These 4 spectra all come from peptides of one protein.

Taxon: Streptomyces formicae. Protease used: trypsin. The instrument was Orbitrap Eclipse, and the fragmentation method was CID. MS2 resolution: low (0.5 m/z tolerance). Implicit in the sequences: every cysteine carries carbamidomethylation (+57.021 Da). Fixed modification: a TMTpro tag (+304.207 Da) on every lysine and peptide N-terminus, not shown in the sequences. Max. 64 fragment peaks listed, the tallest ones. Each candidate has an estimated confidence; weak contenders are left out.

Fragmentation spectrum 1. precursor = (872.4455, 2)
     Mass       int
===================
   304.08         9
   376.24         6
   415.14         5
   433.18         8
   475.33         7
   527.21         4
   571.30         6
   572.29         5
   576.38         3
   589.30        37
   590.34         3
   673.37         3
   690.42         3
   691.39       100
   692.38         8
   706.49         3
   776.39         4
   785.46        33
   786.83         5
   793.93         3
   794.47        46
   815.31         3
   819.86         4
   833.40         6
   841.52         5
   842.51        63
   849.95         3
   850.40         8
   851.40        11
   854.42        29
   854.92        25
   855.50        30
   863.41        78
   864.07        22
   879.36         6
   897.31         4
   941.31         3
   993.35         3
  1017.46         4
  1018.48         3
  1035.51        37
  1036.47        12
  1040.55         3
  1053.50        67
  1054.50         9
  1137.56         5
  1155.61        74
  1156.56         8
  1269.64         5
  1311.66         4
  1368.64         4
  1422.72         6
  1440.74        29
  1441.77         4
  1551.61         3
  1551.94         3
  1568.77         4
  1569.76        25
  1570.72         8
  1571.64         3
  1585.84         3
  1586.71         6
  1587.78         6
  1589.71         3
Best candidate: AVTDSYVDREER [confident, 99%]
Matched peaks: 304.08 y2, 433.18 y3, 589.30 y4, 1053.50 y8, 527.21 y8²⁺, 1269.64 y10, 1368.64 y11, 376.24 b1, 475.33 b2, 576.38 b3, 691.39 b4, 1040.55 b7, 1155.61 b8, 1311.66 b9, 1440.74 b10, 1569.76 b11, 785.46 b11²⁺, 415.14 y3-H2O, 571.30 y4-H2O, 673.37 b4-H2O, 1137.56 b8-H2O, 1422.72 b10-H2O, 863.41 parent-H2O²⁺, 590.34 y4 iso1, 692.38 b4 iso1, 1054.50 y8 iso1, 1156.56 b8 iso1, 1441.77 b10 iso1, 1570.72 b11 iso1

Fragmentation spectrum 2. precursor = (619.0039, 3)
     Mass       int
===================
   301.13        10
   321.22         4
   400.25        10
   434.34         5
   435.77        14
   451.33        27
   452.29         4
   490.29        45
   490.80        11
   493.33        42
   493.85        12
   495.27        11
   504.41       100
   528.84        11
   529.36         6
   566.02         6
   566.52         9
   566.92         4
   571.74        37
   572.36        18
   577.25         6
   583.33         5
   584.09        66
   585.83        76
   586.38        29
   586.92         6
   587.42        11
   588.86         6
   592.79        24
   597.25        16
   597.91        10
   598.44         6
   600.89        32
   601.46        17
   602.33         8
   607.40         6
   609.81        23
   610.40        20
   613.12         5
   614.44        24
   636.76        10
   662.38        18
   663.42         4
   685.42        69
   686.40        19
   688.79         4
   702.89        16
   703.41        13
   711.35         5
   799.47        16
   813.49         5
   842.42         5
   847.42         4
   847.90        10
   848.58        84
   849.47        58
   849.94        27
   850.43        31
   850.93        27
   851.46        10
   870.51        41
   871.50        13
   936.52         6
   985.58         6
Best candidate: EVEHAHYAYK [confident, 99%]
Matched peaks: 451.33 y1, 614.44 y2, 685.42 y3, 848.58 y4, 985.58 y5, 493.33 y5²⁺, 528.84 y6²⁺, 597.25 y7²⁺, 711.35 y9²⁺, 662.38 b3, 799.47 b4, 400.25 b4²⁺, 870.51 b5, 435.77 b5²⁺, 504.41 b6²⁺, 585.83 b7²⁺, 495.27 b6-H2O²⁺, 452.29 y1 iso1, 663.42 b3 iso1, 686.40 y3 iso1, 849.47 y4 iso1, 871.50 b5 iso1

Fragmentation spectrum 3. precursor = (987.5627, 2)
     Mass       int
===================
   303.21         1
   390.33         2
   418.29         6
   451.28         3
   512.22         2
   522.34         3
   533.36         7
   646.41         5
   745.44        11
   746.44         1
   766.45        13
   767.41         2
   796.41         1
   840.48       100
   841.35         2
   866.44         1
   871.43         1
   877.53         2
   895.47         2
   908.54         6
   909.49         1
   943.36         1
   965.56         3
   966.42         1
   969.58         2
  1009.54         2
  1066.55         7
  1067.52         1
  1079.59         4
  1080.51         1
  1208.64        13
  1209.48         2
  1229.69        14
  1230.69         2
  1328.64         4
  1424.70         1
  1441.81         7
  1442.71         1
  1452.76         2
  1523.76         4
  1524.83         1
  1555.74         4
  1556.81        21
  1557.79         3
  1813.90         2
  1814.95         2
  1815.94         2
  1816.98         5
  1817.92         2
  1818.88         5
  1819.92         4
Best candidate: IDLVYGNEPFAK [confident, 99%]
Matched peaks: 451.28 y1, 522.34 y2, 766.45 y4, 895.47 y5, 1009.54 y6, 1066.55 y7, 1229.69 y8, 1328.64 y9, 1441.81 y10, 1556.81 y11, 418.29 b1, 533.36 b2, 646.41 b3, 745.44 b4, 908.54 b5, 965.56 b6, 1079.59 b7, 1208.64 b8, 1452.76 b10, 1523.76 b11, 390.33 a1, 746.44 b4 iso1, 767.41 y4 iso1, 909.49 b5 iso1, 966.42 b6 iso1, 1067.52 y7 iso1, 1080.51 b7 iso1, 1209.48 b8 iso1, 1230.69 y8 iso1, 1442.71 y10 iso1, 1524.83 b11 iso1, 1557.79 y11 iso1

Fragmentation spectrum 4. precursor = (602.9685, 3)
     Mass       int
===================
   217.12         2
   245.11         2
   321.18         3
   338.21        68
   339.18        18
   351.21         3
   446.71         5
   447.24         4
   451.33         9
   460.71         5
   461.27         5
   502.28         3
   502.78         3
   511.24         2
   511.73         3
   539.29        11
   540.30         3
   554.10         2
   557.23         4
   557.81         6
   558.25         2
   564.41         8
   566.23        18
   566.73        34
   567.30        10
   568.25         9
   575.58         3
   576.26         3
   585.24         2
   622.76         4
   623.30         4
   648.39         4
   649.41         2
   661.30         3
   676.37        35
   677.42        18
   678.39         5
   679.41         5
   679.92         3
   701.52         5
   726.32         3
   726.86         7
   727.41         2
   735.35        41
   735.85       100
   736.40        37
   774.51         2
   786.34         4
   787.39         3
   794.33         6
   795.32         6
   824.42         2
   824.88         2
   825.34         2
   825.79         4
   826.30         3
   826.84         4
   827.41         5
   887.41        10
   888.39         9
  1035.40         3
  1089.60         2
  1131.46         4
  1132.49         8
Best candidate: YAHPFTFWDYR [confident, 99%]
Matched peaks: 338.21 y2, 786.34 y5, 887.41 y6, 1131.46 y8, 566.73 y8²⁺, 539.29 b2, 676.37 b3, 460.71 b5²⁺, 735.85 b9²⁺, 321.18 y2-NH3, 648.39 a3, 540.30 b2 iso1, 677.42 b3 iso1

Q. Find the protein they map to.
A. Exodeoxyribonuclease III (KY5_6655, A0A291QJP9).

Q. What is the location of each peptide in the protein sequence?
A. EVEHAHYAYK (114-123), YAHPFTFWDYR (197-207), IDLVYGNEPFAK (219-230), AVTDSYVDREER (231-242).

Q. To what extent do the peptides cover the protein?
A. Sequence coverage: 45/259 residues, 17%.